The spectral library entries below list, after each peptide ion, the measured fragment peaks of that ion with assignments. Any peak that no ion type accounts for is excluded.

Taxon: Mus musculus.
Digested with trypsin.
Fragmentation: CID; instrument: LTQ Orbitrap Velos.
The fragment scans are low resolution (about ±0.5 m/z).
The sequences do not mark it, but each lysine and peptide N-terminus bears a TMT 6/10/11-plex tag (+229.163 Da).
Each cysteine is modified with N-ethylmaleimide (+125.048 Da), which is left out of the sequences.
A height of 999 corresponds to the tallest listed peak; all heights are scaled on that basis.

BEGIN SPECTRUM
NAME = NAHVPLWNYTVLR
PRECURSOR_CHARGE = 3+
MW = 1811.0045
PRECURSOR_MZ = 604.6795
#M/Z, intensity, Ion
276.74, 120, b3++
326.40, 125, b4++ or y5++
415.21, 50, b2+
431.51, 98, b6++
552.27, 180, b3+
553.27, 66, b3+ M+1
581.59, 999, y9++ or b8++
623.39, 24, a4+
631.34, 84, y10++
651.37, 459, y5+ or b4+
765.33, 71, y6+
951.42, 93, y7+
1161.57, 114, y9+ or b8+
END SPECTRUM
Match probability: 99%

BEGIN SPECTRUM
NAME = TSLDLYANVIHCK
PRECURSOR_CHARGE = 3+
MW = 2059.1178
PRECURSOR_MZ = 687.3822
#M/Z, intensity, Ion
371.18, 357, y3++
376.24, 414, y1+
427.73, 155, y4++
461.78, 257, b6++
497.18, 226, b7++
604.15, 999, b9++ or y2+
646.35, 221, b4+
708.02, 169, y9++
729.04, 207, b11++
741.37, 833, y3+
742.40, 159, y3+ M+1
759.42, 424, b5+
842.79, 192, b12++
854.43, 380, y4+
855.48, 152, y4+ M+1
922.49, 160, b6+
953.57, 269, y5+
993.53, 193, b7+
1107.56, 253, b8+
1206.57, 206, b9+
1319.70, 203, b10+
END SPECTRUM
Match probability: 99%